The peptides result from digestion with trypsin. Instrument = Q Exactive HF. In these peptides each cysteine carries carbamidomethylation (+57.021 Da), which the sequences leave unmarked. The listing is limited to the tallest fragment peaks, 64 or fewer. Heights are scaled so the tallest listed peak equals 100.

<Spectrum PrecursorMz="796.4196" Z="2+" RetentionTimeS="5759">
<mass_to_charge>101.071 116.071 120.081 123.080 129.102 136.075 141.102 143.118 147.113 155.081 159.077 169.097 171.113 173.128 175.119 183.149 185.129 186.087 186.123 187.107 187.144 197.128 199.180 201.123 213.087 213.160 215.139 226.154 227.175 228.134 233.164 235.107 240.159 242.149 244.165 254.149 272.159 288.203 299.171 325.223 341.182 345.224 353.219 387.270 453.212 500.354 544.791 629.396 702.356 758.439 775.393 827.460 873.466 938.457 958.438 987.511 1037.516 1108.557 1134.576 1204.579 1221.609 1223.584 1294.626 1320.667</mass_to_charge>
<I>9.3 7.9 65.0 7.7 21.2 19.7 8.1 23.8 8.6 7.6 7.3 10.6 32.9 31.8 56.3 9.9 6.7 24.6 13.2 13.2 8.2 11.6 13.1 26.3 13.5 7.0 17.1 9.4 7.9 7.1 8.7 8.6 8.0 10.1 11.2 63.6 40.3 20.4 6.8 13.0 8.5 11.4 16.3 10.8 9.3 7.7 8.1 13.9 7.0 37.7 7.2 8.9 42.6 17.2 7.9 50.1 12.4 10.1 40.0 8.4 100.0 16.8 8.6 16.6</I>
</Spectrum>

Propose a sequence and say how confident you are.
GLTVSFNN[Deamidated]EELVIR 99%

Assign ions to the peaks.
immonium F: 120.081
a2: 143.118
int. VS-H2O: 169.097
b2: 171.113
int. TV-CO: 173.128
y1: 175.119
int. VS: 187.107
int. LT-CO: 187.144
int. LT-H2O: 197.128
int. TV: 201.123
int. LV: 213.160
int. LT: 215.139
int. SF: 235.107
a3: 244.165
b3-H2O: 254.149
b3: 272.159
y2: 288.203
b4-H2O: 353.219
y3: 387.270
y4: 500.354
y5: 629.396
y6: 758.439
y7: 873.466
y8: 987.511
y9: 1134.576
y10-NH3: 1204.579
y10: 1221.609
y11: 1320.667

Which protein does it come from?
Calsyntenin-2 (CLSTN2, A0A2B4S5H8), residues 784 to 797.

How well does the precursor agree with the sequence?
Theoretical m/z 796.4199; mass error -0.4 ppm.

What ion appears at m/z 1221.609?
Identity of m/z 1221.609: y10 - the last 10 residues (SFNNEELVIR), charge 1+.

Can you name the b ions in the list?
b2 and b3.